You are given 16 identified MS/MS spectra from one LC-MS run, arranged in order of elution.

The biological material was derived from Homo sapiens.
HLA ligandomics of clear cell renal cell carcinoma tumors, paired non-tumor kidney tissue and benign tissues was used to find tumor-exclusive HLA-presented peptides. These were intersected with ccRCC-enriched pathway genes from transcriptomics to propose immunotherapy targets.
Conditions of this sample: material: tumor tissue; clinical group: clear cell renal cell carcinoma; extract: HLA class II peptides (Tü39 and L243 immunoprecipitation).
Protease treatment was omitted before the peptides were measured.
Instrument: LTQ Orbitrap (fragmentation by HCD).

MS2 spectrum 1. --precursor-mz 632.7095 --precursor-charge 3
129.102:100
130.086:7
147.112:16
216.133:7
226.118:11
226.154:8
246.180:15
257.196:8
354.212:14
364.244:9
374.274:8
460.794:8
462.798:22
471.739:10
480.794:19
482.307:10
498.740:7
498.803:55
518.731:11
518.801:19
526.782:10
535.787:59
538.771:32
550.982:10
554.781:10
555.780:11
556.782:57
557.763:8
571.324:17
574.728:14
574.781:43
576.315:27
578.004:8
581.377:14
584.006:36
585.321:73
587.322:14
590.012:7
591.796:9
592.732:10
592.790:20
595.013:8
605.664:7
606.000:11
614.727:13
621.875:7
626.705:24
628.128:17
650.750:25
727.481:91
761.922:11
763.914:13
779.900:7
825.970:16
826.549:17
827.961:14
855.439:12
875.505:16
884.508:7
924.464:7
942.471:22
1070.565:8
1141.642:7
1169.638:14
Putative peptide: SGKRSAPGGGSKVPQKKVK
Confidence in the match: 90%
Molecular formula: C81H146N28O24; Error: +0.1 ppm; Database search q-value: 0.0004
Peak identities:
ion	m/z
y1-H2O	129.102
y1-NH3	130.086
y1	147.112
int APG	226.118
y2	246.180
int PQK	354.212
y6++	364.244
y3	374.274
b11++	471.739
int PQKK	482.307
b12-H2O++	526.782
b12++	535.787
b13-H2O++	576.315
int PQKKV	581.377
b13++	585.321
b6	587.322
prec-H2O+++	626.705
y6	727.481
b16++	761.922
b17++	825.970
y7	826.549
b10	855.439
b18++	875.505
b11-H2O	924.464
b11	942.471
b12	1070.565
a13	1141.642
b13	1169.638

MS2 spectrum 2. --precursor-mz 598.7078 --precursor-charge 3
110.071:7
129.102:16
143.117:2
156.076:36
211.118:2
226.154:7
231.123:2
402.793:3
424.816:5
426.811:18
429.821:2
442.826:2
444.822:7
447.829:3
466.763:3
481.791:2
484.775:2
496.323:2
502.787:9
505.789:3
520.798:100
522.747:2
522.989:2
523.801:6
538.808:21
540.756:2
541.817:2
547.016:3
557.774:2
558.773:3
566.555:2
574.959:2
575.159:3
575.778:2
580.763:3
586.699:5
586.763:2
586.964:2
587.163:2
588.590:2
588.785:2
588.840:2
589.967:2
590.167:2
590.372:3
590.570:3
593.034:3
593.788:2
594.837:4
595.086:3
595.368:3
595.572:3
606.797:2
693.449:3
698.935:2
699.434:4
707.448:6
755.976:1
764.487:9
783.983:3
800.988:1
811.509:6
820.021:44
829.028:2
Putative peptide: ARGPKKHLKRVAAPKH
Confidence in the match: 85%
Molecular formula: C80H140N30O17; Error: +0.2 ppm; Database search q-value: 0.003
Peak identities:
ion	m/z
Imm-H	110.071
y1	156.076
b2-NH3	211.118
prec-NH3+++	593.034
b13-NH3++	698.935
b13++	707.448
b14++	755.976
y14++	783.983
b15-NH3++	811.509
b15++	820.021

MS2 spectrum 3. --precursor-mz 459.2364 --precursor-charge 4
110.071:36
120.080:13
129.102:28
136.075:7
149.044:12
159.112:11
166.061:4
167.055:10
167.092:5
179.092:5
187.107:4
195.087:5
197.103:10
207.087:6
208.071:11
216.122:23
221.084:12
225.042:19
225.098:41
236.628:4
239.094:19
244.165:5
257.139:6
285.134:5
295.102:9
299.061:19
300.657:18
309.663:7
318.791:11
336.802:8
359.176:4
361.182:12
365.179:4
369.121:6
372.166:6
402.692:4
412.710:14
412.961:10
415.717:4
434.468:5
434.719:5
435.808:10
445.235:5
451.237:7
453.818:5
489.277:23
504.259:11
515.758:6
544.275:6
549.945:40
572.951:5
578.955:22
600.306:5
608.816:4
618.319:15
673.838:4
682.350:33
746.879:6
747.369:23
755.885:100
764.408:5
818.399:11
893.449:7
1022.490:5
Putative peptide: VSHFFRELAEEKREG
Confidence in the match: 99%
Molecular formula: C81H124N24O25; Error: -0.2 ppm; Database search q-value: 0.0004
Peak identities:
ion	m/z
Imm-H	110.071
Imm-F	120.080
a2	159.112
b2	187.107
int SH-CO	197.103
int SH-H2O	207.087
int SH	225.098
y4-NH3++	236.628
int HF-CO	257.139
int HF	285.134
y5-H2O++	300.657
y5++	309.663
y3	361.182
y6-H2O++	365.179
int SHF	372.166
y13++++	412.710
y13++++ isotope	412.961
y14++++	434.468
y14++++ isotope	434.719
y4	489.277
y12+++	504.259
y13+++	549.945
y14+++	578.955
y5-H2O	600.306
y5	618.319
y11-NH3++	673.838
y11++	682.350
y12-H2O++	746.879
y6	747.369
y12++	755.885
y7	818.399

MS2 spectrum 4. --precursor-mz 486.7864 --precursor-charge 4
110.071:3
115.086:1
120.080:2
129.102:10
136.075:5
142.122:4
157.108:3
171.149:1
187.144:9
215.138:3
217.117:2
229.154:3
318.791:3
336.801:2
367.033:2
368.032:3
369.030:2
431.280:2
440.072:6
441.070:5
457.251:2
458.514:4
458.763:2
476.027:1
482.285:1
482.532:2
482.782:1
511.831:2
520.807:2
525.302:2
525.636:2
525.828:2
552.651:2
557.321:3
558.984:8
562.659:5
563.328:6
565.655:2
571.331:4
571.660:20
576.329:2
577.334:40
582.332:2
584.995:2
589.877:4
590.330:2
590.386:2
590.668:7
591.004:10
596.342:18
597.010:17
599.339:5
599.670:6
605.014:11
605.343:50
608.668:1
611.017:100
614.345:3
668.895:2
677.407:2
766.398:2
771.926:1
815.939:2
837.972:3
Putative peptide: ITGYRLTVGLTRRGQPR
Confidence in the match: 90%
Molecular formula: C84H146N30O23; Error: -0.6 ppm; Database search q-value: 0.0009
Peak identities:
ion	m/z
Imm-Y	136.075
y1-H2O	157.108
a2	187.144
b2	215.138
y4	457.251
y16++++	458.514
y16++++ isotope	458.763
prec-H2O++++	482.285
prec-NH3++++	482.532
prec-NH3++++ isotope	482.782
y9++	520.807
y15+++	577.334
b16+++	590.668
b16+++ isotope	591.004
y16+++	611.017
y12-NH3++	668.895
y12++	677.407

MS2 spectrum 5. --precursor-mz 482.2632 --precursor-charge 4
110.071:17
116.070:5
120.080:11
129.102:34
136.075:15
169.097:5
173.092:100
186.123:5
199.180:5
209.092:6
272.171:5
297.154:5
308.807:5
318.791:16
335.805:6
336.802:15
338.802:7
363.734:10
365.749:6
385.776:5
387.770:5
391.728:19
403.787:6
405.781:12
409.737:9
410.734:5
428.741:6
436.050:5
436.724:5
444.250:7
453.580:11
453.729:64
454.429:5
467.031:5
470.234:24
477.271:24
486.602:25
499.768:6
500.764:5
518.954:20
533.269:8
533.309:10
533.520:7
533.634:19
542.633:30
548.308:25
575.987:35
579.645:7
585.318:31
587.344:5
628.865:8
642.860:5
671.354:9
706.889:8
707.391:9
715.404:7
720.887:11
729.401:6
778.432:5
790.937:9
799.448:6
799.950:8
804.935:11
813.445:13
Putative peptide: RTPDTIRRFQSVPAQPG
Confidence in the match: 90%
Molecular formula: C83H136N28O25; Error: +0.3 ppm; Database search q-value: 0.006
Peak identities:
ion	m/z
Imm-F	120.080
y2	173.092
int PAQ	297.154
b11+++	453.580
b4	470.234
b12+++	486.602
b13+++	518.954
b14+++	542.633
b15+++	585.318
b11-NH3++	671.354
b12-NH3++	720.887
b12++	729.401
b14-NH3++	804.935
b14++	813.445

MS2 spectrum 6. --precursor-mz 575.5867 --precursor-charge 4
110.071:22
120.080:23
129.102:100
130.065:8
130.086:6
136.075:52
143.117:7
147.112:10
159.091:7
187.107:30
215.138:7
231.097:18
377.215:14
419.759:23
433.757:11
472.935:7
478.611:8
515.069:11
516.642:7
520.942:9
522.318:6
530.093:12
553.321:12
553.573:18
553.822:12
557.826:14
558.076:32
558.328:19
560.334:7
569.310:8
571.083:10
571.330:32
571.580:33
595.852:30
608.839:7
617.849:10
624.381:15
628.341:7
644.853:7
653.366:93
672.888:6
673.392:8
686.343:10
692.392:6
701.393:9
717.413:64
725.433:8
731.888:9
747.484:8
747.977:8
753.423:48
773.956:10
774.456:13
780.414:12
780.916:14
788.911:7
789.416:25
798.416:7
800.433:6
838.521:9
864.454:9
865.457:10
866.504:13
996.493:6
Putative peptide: PRKIEEIKDFLLTARRKDA
Confidence in the match: 90%
Molecular formula: C102H175N31O29; Error: +0.2 ppm; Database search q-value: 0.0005
Peak identities:
ion	m/z
Imm-F	120.080
b6++	377.215
b7++	433.757
y12+++	478.611
y9++	522.318
prec-H2O++++	571.083
prec-NH3++++	571.330
prec-NH3++++ isotope	571.580
y10++	595.852
b5	624.381
y11-NH3++	644.853
y11++	653.366
y12++	717.413
a6	725.433
b6	753.423
y13++	773.956
y13++ isotope	774.456
y7-NH3	800.433
b7	866.504

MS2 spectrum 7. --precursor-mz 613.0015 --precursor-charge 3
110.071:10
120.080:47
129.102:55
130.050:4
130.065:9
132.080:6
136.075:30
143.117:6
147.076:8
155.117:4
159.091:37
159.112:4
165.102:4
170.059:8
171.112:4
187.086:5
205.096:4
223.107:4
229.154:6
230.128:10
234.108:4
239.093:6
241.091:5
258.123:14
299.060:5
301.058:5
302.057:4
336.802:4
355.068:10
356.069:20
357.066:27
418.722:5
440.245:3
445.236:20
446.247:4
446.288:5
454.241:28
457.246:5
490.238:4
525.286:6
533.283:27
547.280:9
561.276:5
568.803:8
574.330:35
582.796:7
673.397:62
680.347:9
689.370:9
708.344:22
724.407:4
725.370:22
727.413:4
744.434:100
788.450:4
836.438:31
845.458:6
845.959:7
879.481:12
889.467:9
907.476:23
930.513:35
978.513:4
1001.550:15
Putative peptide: FGERAFKAWAVARLSQ
Confidence in the match: 99%
Molecular formula: C85H129N25O21; Error: +1.7 ppm; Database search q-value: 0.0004
Peak identities:
ion	m/z
Imm-F	120.080
y1-NH3	130.050
int AV-CO	143.117
y1	147.076
Imm-W	159.091
int AV	171.112
b2-H2O	187.086
b2	205.096
int AW-CO	230.128
y2	234.108
int AW	258.123
b7++	418.722
b8-H2O++	445.236
b8++	454.241
y8-NH3++	457.246
b4	490.238
a5	533.283
b9++	547.280
b5	561.276
y5	574.330
b10++	582.796
y6	673.397
a6	680.347
b6	708.344
y7-NH3	727.413
y7	744.434
b7	836.438
y15++	845.458
b15++	845.959
a8	879.481
b8-H2O	889.467
b8	907.476
y8	930.513
y9	1001.550

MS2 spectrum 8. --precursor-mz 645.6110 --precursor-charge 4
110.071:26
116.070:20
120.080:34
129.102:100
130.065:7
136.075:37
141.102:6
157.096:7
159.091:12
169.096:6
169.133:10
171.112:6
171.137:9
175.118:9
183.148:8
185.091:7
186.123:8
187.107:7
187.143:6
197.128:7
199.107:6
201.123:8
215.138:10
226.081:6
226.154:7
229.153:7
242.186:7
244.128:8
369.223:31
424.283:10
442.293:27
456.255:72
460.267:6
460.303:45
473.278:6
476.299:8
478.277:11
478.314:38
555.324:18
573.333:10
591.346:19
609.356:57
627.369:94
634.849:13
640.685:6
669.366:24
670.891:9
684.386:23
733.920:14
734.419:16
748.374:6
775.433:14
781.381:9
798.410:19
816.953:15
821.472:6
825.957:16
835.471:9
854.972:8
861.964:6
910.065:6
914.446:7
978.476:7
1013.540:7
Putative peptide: LKDTLTSRPAQGVVTTLENVSPPR
Confidence in the match: 90%
Molecular formula: C111H191N33O37; Error: +2.7 ppm; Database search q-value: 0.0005
Peak identities:
ion	m/z
y1	175.118
b2	242.186
y3	369.223
y4	456.255
y5	555.324
b12++	634.849
y6	669.366
b13++	684.386
b14++	733.920
b14++ isotope	734.419
b15-H2O++	775.433
y7-NH3	781.381
y7	798.410
b16-H2O++	825.957

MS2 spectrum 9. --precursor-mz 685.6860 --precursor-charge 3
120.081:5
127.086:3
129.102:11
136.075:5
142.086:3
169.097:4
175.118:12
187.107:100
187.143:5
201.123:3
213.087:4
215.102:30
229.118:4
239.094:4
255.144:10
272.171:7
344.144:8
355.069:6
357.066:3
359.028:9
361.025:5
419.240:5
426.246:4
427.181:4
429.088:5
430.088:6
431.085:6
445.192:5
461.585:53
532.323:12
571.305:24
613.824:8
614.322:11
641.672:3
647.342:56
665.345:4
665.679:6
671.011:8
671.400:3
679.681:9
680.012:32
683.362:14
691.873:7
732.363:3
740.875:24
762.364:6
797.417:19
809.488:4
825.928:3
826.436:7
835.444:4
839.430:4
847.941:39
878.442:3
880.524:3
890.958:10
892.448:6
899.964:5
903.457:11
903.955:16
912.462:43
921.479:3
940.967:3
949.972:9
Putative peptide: DVETIDRFNNYRLFPR
Confidence in the match: 99%
Molecular formula: C92H139N27O27; Error: +1.4 ppm; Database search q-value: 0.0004
Peak identities:
ion	m/z
Imm-F	120.081
Imm-Y	136.075
y1	175.118
a2	187.107
int VE-CO	201.123
b2	215.102
int VE	229.118
y2-NH3	255.144
y2	272.171
b3	344.144
y3	419.240
y6++	426.246
b4-H2O	427.181
b4	445.192
y4	532.323
y13+++	571.305
y9++	613.824
y14+++	614.322
y15+++	647.342
y5-NH3	671.400
prec-H2O+++	679.681
prec-NH3+++	680.012
y10-NH3++	683.362
y10++	691.873
y11-NH3++	740.875
b12++	762.364
y12-NH3++	797.417
y13-NH3++	847.941
y14-NH3++	912.462
b15++	940.967

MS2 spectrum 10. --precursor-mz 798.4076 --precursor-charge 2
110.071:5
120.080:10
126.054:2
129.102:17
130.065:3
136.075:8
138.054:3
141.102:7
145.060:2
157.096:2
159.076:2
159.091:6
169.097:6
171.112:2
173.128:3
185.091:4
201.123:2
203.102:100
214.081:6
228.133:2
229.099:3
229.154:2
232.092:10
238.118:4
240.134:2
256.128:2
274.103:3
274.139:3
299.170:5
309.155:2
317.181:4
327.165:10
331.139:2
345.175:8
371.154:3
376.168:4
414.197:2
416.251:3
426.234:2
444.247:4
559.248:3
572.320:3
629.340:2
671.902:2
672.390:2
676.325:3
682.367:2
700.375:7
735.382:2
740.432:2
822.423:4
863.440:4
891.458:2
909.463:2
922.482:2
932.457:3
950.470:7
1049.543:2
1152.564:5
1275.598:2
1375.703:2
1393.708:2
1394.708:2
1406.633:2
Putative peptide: SGSLVSYKSWGIGAPS
Confidence in the match: 99%
Molecular formula: C72H110N18O23; Error: +1.0 ppm; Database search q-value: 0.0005
Peak identities:
ion	m/z
Imm-Y	136.075
int AP-CO	141.102
b2	145.060
Imm-W	159.091
int AP	169.097
int GI	171.112
int SL-CO	173.128
y2-H2O	185.091
int SL	201.123
y2	203.102
b3-H2O	214.081
int GIG	228.133
b3	232.092
y3-H2O	256.128
y3	274.139
int GIGA	299.170
a4	317.181
b4-H2O	327.165
int SWG	331.139
b4	345.175
a5	416.251
b5-H2O	426.234
b5	444.247
b7-H2O	676.325
b9-H2O	891.458
b9	909.463
b11	1152.564
b14-H2O	1375.703
b14	1393.708
b14 isotope	1394.708

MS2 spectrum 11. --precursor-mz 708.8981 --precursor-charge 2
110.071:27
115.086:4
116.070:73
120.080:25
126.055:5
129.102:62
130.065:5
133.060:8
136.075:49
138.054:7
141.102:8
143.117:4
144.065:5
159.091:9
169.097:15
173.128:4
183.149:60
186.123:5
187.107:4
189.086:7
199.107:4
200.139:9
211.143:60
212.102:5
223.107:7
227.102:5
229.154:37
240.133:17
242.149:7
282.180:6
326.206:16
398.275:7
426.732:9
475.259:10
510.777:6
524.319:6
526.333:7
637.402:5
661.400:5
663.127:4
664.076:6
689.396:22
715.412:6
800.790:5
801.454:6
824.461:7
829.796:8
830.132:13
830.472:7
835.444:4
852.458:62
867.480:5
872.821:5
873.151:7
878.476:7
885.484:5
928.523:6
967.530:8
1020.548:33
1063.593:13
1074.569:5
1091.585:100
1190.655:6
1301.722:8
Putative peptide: KGVIQYYPAAPLP
Confidence in the match: 99%
Molecular formula: C69H105N15O17; Error: +0.3 ppm; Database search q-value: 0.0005
Peak identities:
ion	m/z
y1	116.070
Imm-Y	136.075
b2-NH3	169.097
b2	186.123
y2-H2O	211.143
y2	229.154
int PAA	240.133
int IQ	242.149
int APL	282.180
y3	326.206
b4	398.275
b7++	426.732
b8++	475.259
b9++	510.777
b5	526.333
a6	661.400
b6	689.396
a7	824.461
b7	852.458
b9	1020.548
a10	1063.593
b10	1091.585
b12	1301.722

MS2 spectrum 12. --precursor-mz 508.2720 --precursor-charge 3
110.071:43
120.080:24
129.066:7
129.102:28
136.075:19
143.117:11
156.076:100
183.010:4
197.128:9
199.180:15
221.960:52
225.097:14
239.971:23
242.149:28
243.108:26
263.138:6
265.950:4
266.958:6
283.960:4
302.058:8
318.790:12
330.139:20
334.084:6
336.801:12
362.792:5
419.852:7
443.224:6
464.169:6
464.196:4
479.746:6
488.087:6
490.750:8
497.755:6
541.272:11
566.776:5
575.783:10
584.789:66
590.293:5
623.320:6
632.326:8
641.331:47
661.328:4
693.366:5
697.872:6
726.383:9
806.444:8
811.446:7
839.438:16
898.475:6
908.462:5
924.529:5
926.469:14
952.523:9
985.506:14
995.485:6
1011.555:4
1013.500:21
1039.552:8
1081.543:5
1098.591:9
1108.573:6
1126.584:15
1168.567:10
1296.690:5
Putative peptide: AGLLSTYRAFLSSH
Confidence in the match: 99%
Molecular formula: C69H107N19O20; Error: +0.1 ppm; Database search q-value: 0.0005
Peak identities:
ion	m/z
Imm-H	110.071
Imm-F	120.080
b2	129.066
Imm-Y	136.075
y1	156.076
y2-H2O	225.097
b3	242.149
y2	243.108
y3	330.139
y4	443.224
y8++	490.750
y9++	541.272
y10-H2O++	575.783
y10++	584.789
y5	590.293
y11-H2O++	632.326
y11++	641.331
y6	661.328
y12++	697.872
y13++	726.383
y9	1081.543
y10	1168.567

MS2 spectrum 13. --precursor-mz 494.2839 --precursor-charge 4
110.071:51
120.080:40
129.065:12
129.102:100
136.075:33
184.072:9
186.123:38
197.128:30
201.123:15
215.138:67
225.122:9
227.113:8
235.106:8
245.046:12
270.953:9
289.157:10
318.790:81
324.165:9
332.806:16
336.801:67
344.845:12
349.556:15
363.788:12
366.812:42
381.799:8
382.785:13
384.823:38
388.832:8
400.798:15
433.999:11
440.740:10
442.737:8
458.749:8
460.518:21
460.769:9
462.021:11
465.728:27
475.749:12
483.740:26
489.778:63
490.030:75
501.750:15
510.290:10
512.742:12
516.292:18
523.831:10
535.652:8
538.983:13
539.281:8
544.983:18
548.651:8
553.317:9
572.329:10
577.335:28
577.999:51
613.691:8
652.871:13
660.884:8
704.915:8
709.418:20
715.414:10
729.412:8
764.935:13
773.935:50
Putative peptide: EIGKELEELRARLLPHA
Confidence in the match: 90%
Molecular formula: C87H148N26O26; Error: +0.3 ppm; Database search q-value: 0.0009
Peak identities:
ion	m/z
Imm-H	110.071
a2	215.138
b2-H2O	225.122
y2	227.113
y3	324.165
y9+++	349.556
y16++++	462.021
prec-H2O++++	489.778
prec-NH3++++	490.030
y13+++	516.292
y9++	523.831
b5-H2O	539.281
y15+++	577.999
y11++	652.871
y12++	709.418
y13-H2O++	764.935
y13++	773.935

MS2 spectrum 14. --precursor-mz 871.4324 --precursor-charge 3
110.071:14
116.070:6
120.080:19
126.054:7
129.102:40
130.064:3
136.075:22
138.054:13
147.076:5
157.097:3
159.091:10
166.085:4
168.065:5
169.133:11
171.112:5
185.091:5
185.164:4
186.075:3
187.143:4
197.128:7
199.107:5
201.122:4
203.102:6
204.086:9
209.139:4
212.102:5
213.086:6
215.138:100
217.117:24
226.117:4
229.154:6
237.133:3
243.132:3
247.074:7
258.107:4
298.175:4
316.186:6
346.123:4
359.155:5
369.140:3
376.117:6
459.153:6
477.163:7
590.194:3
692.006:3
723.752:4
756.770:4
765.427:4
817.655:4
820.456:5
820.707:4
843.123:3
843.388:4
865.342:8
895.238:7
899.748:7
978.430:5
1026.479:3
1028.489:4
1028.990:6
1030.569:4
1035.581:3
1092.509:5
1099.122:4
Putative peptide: MDETMKELKAYKSELEEQLTPV
Confidence in the match: 90%
Molecular formula: C113H186N26O40S2; Error: -0.3 ppm; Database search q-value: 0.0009
Peak identities:
ion	m/z
Imm-Y	136.075
y2-H2O	197.128
y2	215.138
b2	247.074
y3-H2O	298.175
y3	316.186
int DET	346.123
b3	376.117
b4-H2O	459.153
b4	477.163
b5-H2O	590.194
b7	865.342
b8	978.430
b17++	1028.489
b17++ isotope	1028.990
b18++	1092.509

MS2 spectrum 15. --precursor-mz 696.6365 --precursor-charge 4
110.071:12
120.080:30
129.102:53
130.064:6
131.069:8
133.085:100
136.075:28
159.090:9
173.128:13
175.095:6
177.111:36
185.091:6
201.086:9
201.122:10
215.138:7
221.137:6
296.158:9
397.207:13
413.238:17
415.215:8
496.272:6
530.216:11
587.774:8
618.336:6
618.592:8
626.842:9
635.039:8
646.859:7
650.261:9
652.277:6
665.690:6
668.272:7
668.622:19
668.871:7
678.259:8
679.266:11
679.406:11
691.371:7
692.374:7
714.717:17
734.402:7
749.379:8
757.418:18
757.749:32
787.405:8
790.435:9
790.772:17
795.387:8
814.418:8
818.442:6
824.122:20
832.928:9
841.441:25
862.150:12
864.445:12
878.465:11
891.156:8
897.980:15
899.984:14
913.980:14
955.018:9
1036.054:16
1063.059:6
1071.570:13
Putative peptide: (+42.01)-ASLTVKAYLLGKEDAAREIRRFSF
Confidence in the match: 90%
Molecular formula: C126H203N35O36; Error: +1.4 ppm; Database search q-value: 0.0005
Peak identities:
ion	m/z
Imm-F	120.080
Imm-Y	136.075
b2	201.086
b3-H2O	296.158
b4-H2O	397.207
y6++	413.238
b4	415.215
b5-H2O	496.272
y10-NH3++	618.336
y10++	626.842
b19+++	691.371
prec-NH3++++	692.374
y18+++	714.717
y19+++	757.418
y19+++ isotope	757.749
y20+++	790.435
y20+++ isotope	790.772
y21+++	824.122
y14-NH3++	832.928
y14++	841.441
y15++	897.980
y17++	1036.054
y18-NH3++	1063.059
y18++	1071.570

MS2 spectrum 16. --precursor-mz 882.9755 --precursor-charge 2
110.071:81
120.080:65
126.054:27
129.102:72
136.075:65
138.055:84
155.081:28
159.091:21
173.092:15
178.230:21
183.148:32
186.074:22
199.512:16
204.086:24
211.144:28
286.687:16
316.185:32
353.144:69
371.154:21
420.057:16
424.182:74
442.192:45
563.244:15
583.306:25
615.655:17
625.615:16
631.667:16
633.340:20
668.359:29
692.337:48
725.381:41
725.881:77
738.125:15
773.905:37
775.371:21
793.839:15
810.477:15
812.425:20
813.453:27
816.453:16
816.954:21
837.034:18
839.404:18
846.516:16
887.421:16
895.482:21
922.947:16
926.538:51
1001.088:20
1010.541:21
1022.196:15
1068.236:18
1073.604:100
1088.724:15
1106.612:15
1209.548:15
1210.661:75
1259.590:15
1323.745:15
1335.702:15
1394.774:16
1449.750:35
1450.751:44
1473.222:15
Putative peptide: (-17.03)-QSATALHFLGRVANPLS
Confidence in the match: 99%
Molecular formula: C79H125N23O23; Error: +2.6 ppm; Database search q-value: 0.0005
Peak identities:
ion	m/z
Imm-H	110.071
Imm-F	120.080
int AT-H2O	155.081
int AT	173.092
int PL-CO	183.148
int PL	211.144
y3	316.185
b4-H2O	353.144
b4	371.154
b5-H2O	424.182
b5	442.192
b11++	583.306
b13++	668.359
b7	692.337
b14++	725.381
b15++	773.905
y8	813.453
b8	839.404
y9	926.538
y10	1073.604
y11	1210.661
y12	1323.745
b13	1335.702
y13	1394.774
b14	1449.750
b14 isotope	1450.751